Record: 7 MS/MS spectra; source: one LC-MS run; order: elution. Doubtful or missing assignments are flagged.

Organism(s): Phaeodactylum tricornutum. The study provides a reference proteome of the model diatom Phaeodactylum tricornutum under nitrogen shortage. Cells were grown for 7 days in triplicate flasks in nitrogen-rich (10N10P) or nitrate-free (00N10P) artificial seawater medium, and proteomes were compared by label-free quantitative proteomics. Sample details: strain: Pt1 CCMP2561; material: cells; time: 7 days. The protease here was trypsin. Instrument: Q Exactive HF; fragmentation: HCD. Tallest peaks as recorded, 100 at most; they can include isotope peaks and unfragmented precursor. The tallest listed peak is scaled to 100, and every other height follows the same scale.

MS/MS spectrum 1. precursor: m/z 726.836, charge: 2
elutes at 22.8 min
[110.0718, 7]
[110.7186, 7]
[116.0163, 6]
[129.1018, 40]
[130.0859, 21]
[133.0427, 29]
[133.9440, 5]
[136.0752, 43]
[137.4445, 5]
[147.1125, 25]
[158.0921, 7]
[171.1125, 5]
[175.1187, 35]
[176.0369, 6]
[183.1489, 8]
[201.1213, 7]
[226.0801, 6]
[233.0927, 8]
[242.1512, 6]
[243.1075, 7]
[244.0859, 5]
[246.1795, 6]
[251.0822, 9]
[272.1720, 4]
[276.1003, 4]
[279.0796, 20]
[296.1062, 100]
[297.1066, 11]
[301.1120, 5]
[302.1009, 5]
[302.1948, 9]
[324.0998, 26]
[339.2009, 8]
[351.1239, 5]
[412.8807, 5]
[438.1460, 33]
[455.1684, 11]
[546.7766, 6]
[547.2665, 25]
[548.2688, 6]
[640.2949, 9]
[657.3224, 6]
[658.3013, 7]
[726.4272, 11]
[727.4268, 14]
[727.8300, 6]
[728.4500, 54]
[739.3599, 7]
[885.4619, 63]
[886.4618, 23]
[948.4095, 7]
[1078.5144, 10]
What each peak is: 129.1018 -> y1-H2O+ | 130.0859 -> y1-NH3+ | 133.0427 -> a1+ | 136.0752 -> Y immonium | 147.1125 -> y1+ | 243.1075 -> int NQ | 246.1795 -> y2+ | 296.1062 -> a2+ | 297.1066 -> a2+ isotope | 301.1120 -> int QGD | 324.0998 -> b2+ | 339.2009 -> int QPL | 438.1460 -> b3+ | 547.2665 -> y5+ | 548.2688 -> y5+ isotope | 640.2949 -> int PLQGDE | 657.3224 -> y6-H2O+ | 658.3013 -> y6-NH3+ | 885.4619 -> y8+ | 886.4618 -> y8+ isotope
Sequences that fit:
1. C(cam)YNQPLQGDEVK isolated at M+2, 98%
Backbone bonds with an ion: 6 of 11; Protein match: Nucleoporin Nup54 alpha-helical domain-containing protein (PTTT1_LOCUS25938, A0A8J9X429)

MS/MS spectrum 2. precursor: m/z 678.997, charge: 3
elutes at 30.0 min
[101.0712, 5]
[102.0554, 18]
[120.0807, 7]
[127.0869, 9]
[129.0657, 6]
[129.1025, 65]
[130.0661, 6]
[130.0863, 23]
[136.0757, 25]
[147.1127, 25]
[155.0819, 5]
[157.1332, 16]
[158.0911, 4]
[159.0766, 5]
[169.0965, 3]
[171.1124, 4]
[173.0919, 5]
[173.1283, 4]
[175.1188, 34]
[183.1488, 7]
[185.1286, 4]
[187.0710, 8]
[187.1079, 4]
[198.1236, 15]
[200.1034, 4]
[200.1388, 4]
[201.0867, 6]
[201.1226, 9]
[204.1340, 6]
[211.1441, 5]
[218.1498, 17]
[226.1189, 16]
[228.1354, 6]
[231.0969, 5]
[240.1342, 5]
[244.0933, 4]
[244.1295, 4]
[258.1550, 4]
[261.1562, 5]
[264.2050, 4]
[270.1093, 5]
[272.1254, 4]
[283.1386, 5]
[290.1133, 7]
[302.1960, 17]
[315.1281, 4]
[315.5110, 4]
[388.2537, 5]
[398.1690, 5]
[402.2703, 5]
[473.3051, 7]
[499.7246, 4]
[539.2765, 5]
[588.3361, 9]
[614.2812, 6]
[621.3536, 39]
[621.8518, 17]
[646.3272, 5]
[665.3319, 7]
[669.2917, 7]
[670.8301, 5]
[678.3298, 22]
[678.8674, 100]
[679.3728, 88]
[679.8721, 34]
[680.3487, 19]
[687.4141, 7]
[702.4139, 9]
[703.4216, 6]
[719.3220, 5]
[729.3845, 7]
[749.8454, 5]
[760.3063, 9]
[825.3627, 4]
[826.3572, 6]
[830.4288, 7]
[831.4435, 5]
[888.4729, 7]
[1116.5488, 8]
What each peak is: 102.0554 -> a1+ | 129.1025 -> y1-H2O+ | 130.0863 -> y1-NH3+ | 147.1127 -> y1+ | 173.0919 -> a2+ | 200.1388 -> y2-H2O+ | 201.0867 -> b2+ | 201.1226 -> y2-NH3+ | 218.1498 -> y2+ | 272.1254 -> int VGD | 402.2703 -> y4+ | 473.3051 -> y5+ | 499.7246 -> b10-H2O++ | 539.2765 -> b5-H2O+ | 678.3298 -> parent+++ | 702.4139 -> y8+ | 703.4216 -> y8+ isotope | 826.3572 -> b8-H2O+ | 888.4729 -> y10+
Sequences that fit:
1. EAEKVGDDATEGEASAAALAK isolated at M+2, 90%
Backbone bonds with an ion: 7 of 20; Protein match: Uncharacterized protein (PHATRDRAFT_43207, B7FQZ8)

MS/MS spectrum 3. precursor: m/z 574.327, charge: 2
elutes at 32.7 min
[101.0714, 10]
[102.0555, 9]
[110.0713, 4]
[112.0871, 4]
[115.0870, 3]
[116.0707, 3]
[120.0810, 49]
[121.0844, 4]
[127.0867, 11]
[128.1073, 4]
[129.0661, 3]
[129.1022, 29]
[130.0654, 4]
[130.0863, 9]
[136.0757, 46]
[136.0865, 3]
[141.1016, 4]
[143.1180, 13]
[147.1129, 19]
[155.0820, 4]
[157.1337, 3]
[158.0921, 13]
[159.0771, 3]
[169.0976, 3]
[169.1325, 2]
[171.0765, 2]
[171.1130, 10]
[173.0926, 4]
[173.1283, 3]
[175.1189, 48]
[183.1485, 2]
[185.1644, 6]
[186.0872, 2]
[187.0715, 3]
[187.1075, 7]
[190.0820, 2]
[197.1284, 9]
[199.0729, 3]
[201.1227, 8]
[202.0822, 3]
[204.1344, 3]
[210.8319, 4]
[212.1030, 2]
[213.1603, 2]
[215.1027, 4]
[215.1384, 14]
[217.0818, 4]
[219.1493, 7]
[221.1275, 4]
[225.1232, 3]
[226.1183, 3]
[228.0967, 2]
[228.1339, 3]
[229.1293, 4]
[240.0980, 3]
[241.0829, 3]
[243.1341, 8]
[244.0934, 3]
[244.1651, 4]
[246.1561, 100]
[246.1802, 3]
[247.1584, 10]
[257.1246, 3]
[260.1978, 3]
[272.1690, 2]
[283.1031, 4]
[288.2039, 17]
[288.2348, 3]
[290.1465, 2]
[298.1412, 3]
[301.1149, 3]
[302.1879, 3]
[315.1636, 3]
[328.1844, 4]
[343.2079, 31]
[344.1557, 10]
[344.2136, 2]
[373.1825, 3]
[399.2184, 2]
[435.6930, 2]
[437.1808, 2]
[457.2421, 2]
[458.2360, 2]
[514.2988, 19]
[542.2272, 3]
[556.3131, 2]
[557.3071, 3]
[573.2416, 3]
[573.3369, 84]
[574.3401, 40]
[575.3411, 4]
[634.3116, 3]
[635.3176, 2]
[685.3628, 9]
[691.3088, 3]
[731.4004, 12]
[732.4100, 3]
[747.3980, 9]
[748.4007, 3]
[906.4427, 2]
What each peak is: 112.0871 -> R-NH3 immonium | 120.0810 -> F immonium | 121.0844 -> F immonium isotope | 158.0921 -> y1-NH3+ | 175.1189 -> y1+ | 288.2039 -> y2+ | 315.1636 -> b6-H2O++ | 344.1557 -> b4+
Sequences that fit:
1. (carb)-ATGAFRGRIR, 55%

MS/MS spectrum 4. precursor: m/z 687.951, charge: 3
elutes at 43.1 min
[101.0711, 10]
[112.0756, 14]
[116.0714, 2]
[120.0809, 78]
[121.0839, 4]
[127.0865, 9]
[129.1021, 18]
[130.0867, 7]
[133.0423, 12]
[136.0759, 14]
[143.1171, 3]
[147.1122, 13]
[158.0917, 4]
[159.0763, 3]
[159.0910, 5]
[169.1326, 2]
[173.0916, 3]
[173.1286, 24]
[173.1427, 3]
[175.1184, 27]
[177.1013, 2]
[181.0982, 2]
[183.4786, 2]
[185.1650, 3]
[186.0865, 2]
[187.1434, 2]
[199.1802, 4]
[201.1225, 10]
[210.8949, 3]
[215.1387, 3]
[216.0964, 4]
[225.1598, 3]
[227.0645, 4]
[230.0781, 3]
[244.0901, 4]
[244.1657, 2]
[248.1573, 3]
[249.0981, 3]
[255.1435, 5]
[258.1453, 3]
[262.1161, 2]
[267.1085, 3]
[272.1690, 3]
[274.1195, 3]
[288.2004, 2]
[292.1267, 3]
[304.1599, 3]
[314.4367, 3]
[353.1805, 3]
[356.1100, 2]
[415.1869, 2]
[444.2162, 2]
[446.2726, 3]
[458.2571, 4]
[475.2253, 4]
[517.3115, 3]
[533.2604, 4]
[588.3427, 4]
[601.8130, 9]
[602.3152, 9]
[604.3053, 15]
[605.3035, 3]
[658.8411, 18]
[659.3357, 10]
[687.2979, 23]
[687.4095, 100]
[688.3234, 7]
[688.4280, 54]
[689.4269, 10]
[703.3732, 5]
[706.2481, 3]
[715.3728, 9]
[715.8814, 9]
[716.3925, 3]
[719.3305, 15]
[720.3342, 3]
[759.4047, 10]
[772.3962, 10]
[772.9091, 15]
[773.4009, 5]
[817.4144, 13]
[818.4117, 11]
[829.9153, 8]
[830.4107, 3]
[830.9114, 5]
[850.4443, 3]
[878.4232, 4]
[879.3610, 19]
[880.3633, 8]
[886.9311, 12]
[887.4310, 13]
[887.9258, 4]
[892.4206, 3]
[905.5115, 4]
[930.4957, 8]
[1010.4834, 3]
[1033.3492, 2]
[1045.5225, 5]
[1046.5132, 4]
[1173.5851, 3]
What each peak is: 101.0711 -> Q immonium | 120.0809 -> F immonium | 121.0839 -> F immonium isotope | 133.0423 -> C(cam) immonium | 136.0759 -> Y immonium | 158.0917 -> y1-NH3+ | 175.1184 -> y1+ | 249.0981 -> b2-H2O+ | 267.1085 -> b2+ | 304.1599 -> y2+ | 604.3053 -> y5+ | 605.3035 -> y5+ isotope | 706.2481 -> b5+ | 719.3305 -> y6+ | 720.3342 -> y6+ isotope | 879.3610 -> y7+ | 880.3633 -> y7+ isotope
Sequences that fit:
1. EHYM(ox)EFDTIC(cam)DATQER isolated at M+1, 99%
Backbone bonds with an ion: 7 of 15

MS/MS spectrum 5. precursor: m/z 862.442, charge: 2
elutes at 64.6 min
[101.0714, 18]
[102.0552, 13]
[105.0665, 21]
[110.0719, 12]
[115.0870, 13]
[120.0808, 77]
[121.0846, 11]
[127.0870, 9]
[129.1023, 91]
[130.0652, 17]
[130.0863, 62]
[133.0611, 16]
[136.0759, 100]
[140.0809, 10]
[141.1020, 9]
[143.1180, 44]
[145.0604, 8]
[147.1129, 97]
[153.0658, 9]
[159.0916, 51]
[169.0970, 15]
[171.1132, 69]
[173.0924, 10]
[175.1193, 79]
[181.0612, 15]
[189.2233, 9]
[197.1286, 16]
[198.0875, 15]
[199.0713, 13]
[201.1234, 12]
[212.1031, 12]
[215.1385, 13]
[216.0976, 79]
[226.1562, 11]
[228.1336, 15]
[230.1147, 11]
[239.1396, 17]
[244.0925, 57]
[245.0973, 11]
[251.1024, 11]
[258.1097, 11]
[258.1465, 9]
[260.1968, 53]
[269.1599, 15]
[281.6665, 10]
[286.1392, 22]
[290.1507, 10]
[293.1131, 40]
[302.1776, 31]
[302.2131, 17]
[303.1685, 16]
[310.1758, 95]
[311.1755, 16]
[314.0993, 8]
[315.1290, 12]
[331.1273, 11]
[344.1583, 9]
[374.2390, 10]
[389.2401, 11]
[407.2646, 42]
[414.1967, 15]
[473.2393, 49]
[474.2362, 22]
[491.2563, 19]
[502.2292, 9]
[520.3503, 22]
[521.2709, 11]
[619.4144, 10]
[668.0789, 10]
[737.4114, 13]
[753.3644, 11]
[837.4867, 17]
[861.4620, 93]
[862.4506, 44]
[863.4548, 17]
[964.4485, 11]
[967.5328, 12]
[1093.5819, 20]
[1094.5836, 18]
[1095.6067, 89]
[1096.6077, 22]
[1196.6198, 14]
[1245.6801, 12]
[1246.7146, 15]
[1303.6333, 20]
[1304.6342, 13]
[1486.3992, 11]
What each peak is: 101.0714 -> Q immonium | 102.0552 -> E immonium | 120.0808 -> F immonium | 121.0846 -> F immonium isotope | 129.1023 -> y1-H2O+ | 130.0863 -> y1-NH3+ | 143.1180 -> a2+ | 147.1129 -> y1+ | 171.1132 -> b2+ | 258.1465 -> a3+ | 260.1968 -> y2+ | 286.1392 -> b3+ | 315.1290 -> int ADQ | 344.1583 -> int QSQ | 407.2646 -> y3+ | 414.1967 -> b4+ | 520.3503 -> y4+ | 619.4144 -> y5+ | 837.4867 -> y7+ | 1245.6801 -> y11-CH4SO+
Sequences that fit:
1. VADQSQQEAM(ox)VLFLK isolated at M+1, 99%
Backbone bonds with an ion: 9 of 14; Protein match: Uncharacterized protein (PHATRDRAFT_37572, B7G356)

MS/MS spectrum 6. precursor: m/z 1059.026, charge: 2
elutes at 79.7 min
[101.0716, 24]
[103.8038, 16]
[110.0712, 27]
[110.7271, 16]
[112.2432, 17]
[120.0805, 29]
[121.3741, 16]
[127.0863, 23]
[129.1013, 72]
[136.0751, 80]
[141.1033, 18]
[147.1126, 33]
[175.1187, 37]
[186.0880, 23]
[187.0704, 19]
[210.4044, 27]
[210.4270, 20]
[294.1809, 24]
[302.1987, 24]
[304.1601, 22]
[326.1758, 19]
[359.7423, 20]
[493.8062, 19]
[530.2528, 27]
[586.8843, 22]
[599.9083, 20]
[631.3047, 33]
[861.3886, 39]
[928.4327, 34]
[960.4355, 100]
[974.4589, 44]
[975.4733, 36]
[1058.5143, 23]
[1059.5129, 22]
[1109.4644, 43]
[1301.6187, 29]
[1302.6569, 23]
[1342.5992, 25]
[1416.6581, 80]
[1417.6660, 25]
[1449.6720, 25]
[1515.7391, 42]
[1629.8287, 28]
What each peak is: 101.0716 -> Q immonium | 175.1187 -> y1+ | 304.1601 -> y2+ | 530.2528 -> y4+ | 631.3047 -> y5+ | 861.3886 -> y7+ | 974.4589 -> y8+ | 1416.6581 -> y12+ | 1417.6660 -> y12+ isotope | 1515.7391 -> y13+
Sequences that fit:
1. TAQGEIVDDLVLTETPEER isolated at M+2, 90%
Backbone bonds with an ion: 8 of 18; Protein match: FAM13A-like domain-containing protein (PTTT1_LOCUS46286, A0A8J9XBN8)

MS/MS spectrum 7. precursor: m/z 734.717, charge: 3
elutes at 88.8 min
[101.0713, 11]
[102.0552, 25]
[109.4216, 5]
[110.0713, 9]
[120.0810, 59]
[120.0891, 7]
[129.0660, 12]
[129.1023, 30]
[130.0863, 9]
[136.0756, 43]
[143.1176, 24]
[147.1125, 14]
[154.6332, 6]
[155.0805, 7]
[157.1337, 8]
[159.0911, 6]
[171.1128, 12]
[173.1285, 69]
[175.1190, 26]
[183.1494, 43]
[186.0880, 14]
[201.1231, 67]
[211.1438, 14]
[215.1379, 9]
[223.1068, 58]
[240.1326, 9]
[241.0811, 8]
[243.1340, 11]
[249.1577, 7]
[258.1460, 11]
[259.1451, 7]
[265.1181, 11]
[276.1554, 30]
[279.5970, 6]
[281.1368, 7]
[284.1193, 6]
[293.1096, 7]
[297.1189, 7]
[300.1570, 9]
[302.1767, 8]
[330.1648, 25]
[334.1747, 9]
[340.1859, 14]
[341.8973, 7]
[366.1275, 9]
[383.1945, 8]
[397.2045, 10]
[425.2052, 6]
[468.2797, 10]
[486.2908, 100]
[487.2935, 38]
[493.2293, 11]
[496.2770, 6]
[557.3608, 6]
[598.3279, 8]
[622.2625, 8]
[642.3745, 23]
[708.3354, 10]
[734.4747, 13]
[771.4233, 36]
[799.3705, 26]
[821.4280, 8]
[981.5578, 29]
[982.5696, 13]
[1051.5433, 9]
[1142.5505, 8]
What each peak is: 101.0713 -> Q immonium | 102.0552 -> E immonium | 129.1023 -> y1-H2O+ | 130.0863 -> y1-NH3+ | 136.0756 -> Y immonium | 143.1176 -> int IG-CO | 147.1125 -> y1+ | 171.1128 -> int IG | 173.1285 -> a2+ | 183.1494 -> int PL-CO | 186.0880 -> int GQ | 201.1231 -> b2+ | 211.1438 -> int PL | 215.1379 -> int LE-CO | 243.1340 -> int LE | 258.1460 -> y2-H2O+ | 276.1554 -> y2+ | 300.1570 -> int GLE | 330.1648 -> b3+ | 334.1747 -> int YIG | 340.1859 -> int PLE | 383.1945 -> int EGVP | 397.2045 -> int PLEG | 468.2797 -> y4-H2O+ | 486.2908 -> y4+ | 487.2935 -> y4+ isotope | 493.2293 -> b4+ | 496.2770 -> int PLEGV | 642.3745 -> y6+ | 771.4233 -> y7+ | 981.5578 -> y9+ | 982.5696 -> y9+ isotope
Sequences that fit:
1. SLEYIGLEEGQPLEGVPIEK isolated at M+2, 85%
Backbone bonds with an ion: 9 of 19; Protein match: 3-isopropylmalate dehydratase (PTTT1_LOCUS3400, A0A8J9RZE3)